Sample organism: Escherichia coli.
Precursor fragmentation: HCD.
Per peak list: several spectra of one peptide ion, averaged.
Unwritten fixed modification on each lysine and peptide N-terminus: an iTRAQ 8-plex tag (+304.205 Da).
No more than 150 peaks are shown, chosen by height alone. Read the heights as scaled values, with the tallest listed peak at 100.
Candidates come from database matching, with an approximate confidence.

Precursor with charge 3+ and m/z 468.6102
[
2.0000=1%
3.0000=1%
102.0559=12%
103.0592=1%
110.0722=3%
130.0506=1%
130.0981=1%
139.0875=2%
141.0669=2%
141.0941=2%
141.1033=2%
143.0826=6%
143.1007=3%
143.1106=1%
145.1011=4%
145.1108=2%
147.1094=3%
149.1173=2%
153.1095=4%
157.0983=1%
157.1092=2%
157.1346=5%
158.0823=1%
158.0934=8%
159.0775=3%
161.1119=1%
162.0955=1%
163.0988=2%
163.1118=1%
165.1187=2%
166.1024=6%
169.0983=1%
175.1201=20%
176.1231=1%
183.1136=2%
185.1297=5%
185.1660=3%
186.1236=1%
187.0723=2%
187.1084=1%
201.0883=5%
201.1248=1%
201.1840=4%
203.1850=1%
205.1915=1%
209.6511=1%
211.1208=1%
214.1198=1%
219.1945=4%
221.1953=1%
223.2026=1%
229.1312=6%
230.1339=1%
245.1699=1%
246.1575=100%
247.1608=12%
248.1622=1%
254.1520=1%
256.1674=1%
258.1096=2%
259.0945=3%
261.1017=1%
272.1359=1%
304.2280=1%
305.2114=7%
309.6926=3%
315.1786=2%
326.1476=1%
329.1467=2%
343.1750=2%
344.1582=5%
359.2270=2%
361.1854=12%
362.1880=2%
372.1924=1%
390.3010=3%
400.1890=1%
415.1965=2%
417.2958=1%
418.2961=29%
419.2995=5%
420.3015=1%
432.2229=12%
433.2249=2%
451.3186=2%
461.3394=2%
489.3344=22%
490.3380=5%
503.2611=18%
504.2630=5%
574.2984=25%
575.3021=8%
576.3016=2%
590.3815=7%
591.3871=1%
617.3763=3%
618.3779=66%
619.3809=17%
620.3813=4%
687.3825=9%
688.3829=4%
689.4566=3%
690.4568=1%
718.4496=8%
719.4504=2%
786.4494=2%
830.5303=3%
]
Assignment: LAEVLAAAN(deam)AR (prob. 99%)
Mods: deamidation on N9; Elemental formula: C54[13C]7H106N17[15N]O19; Matched intensity: 82%; Cleavages seen: 10 of 10; Protein: Large ribosomal subunit protein bL9 (rplI, P0A7R1); Position in protein: 58-68
Peak annotations:
- 102.0559: imm. E
- 103.0592: imm. E M+1
- 143.0826: internal AA
- 157.1092: y1-H2O
- 157.1346: internal LA-CO
- 158.0934: y1-NH3
- 159.0775: internal AN(deam)-CO
- 175.1201: y1
- 176.1231: y1 M+1
- 185.1297: internal LA
- 187.0723: internal AN(deam)
- 201.0883: internal AE
- 214.1198: internal AAA
- 229.1312: y2-NH3
- 230.1339: y2-NH3 M+1
- 246.1575: y2
- 247.1608: y2 M+1
- 248.1622: y2 M+2
- 256.1674: internal LAA
- 258.1096: internal AAN(deam)
- 305.2114: cleaved tag
- 329.1467: internal AAAN(deam)
- 343.1750: y3-H2O
- 344.1582: y3-NH3
- 361.1854: y3
- 362.1880: y3 M+1
- 390.3010: a1
- 415.1965: y4-NH3
- 418.2961: b1
- 419.2995: b1 M+1
- 420.3015: b1 M+2
- 432.2229: y4
- 433.2249: y4 M+1
- 461.3394: a2
- 489.3344: b2
- 490.3380: b2 M+1
- 503.2611: y5
- 504.2630: y5 M+1
- 574.2984: y6
- 575.3021: y6 M+1
- 576.3016: y6 M+2
- 590.3815: a3
- 591.3871: a3 M+1
- 618.3779: b3
- 619.3809: b3 M+1
- 620.3813: b3 M+2
- 687.3825: y7
- 688.3829: y7 M+1
- 786.4494: y8
- 830.5303: b5